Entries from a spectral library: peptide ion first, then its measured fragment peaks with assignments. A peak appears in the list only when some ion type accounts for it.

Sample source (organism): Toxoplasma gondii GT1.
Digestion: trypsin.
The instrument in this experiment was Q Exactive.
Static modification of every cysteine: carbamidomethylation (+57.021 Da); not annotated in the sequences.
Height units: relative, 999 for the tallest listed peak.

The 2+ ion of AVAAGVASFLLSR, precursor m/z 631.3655
(120.081, 839) "imm F"; (143.117, 790) "a2+"; (171.113, 618) "b2+"; (175.118, 551) "y1+"; (200.102, 113) "internal AAG"
(228.134, 140) "internal AGV"; (233.165, 276) "internal FL-CO"; (242.150, 452) "b3+"; (261.158, 143) "internal FL"; (299.171, 141) "internal VAAG"
(370.205, 203) "b5+"; (635.385, 160) "y5+"; (722.419, 520) "y6+"; (793.455, 999) "y7+"; (949.543, 883) "y9+"
(1020.581, 381) "y10+"; (1091.617, 507) "y11+"
Assignment confidence: 0.99

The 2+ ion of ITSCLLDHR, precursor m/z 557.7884
(86.097, 999) "imm L/I"; (110.072, 148) "imm H"; (133.043, 112) "imm C(cam)"; (175.119, 248) "y1+"; (187.144, 333) "a2+"
(197.128, 112) "b2-H2O+"; (215.139, 189) "b2+"; (248.070, 81) "internal SC"; (312.178, 890) "y2+"; (407.204, 102) "y6++"
(427.203, 109) "y3+"; (450.722, 260) "y7++"; (501.246, 198) "y8++"; (540.287, 288) "y4+"; (653.374, 308) "y5+"
(813.411, 137) "y6+"; (900.437, 504) "y7+"; (1001.485, 171) "y8+"
Assignment confidence: 0.99

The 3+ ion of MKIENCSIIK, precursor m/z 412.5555
(86.097, 999) "imm L/I"; (102.055, 82) "imm E"; (104.053, 271) "imm M"; (129.102, 602) "y1-H2O+"; (130.087, 291) "y1-NH3+"
(133.043, 162) "imm C(cam)"; (147.113, 488) "y1+"; (260.197, 246) "y2+"; (373.282, 100) "y3+"; (460.313, 186) "y4+"
(552.809, 78) "y9++"; (620.341, 94) "y5+"; (863.422, 63) "y7+"
Assignment confidence: 0.99